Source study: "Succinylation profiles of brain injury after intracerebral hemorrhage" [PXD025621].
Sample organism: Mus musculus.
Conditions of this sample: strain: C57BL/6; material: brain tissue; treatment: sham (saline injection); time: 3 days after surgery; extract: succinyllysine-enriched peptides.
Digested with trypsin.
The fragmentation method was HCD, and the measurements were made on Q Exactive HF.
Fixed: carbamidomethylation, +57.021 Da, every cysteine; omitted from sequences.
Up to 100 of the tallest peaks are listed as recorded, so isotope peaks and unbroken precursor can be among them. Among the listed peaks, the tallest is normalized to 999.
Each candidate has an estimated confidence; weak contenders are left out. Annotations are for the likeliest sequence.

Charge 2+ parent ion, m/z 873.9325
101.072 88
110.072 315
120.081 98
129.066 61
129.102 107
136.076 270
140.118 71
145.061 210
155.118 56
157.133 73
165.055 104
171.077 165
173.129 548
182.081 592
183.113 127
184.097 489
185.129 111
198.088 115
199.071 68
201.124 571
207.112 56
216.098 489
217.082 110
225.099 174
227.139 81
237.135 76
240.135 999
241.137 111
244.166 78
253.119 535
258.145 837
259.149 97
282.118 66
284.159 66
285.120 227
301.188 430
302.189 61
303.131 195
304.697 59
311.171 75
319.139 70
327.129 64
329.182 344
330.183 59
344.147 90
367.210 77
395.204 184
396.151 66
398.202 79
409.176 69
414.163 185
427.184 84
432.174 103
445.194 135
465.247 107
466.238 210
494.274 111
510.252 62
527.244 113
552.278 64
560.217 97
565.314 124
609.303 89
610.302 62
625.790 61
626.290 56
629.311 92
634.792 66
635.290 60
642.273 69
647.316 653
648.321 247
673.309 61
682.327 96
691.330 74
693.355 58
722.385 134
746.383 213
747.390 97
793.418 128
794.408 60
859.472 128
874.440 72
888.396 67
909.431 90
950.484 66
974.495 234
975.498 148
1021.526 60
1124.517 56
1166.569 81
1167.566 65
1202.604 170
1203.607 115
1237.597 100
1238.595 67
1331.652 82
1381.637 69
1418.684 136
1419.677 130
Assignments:
182.081	y1 +Y
253.119	y2 +A
510.252	y5 +SGL
647.316	y6 +H
746.383	y7 +V
859.472	y8 +I
974.495	y9 +D
1202.604	y10 +K[Succinyl]
1331.652	y11 +E
1418.684	y12 +S
201.124	b2 +IS
258.145	b3 +G
329.182	b4 +A
888.396	b8
1237.597	b11 +IVH
691.330	b13^2 +SG
629.311	y6-H2O
183.113	b2-H2O
240.135	b3-H2O
311.171	b4-H2O
398.202	b5-H2O
527.244	b6-H2O
682.327	b13-H2O^2
173.129	a2
301.188	a4
101.072	int(GA-CO)
129.066	int(GA)
145.061	int(SG)
157.133	int(LA-CO)
185.129	int(LA)
198.088	int(SGA-H2O)
199.071	int(SE-H2O)
216.098	int(SGA)
217.082	int(SE)
225.099	int(HS)
237.135	int(VH)
282.118	int(HSG)
303.131	int(SGAS)
344.147	int(K[Succinyl]D)
395.204	int(HSGL)
427.184	int(SEK[Succinyl]-H2O)
445.194	int(SEK[Succinyl])
465.247	int(DIVH)
560.217	int(SEK[Succinyl]D)
110.072	immonium H
136.076	immonium Y
241.137	b3-H2O+i
259.149	b3+i
302.189	a4+i
330.183	b4+i
648.321	y6+i
747.390	y7+i
975.498	y9+i
1203.607	y10+i
1238.595	b11+i
1419.677	y12+i
Putative IDs:
#1 ISGASEK[Succinyl]DIVHSGLAY | very likely, 90%
Formula: C76H119N19O28
Theoretical neutral mass: 1745.8472 Da
Explained intensity: 73%
Backbone bonds with an ion: 13 of 15
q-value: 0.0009
From protein: Glutamate dehydrogenase 1, mitochondrial (Glud1, P26443)
Residues: 497-512
Protein's organism: Mus musculus
Termini: one end was not made by the enzyme
Stretches of unproven order: I1-S2, S12-G13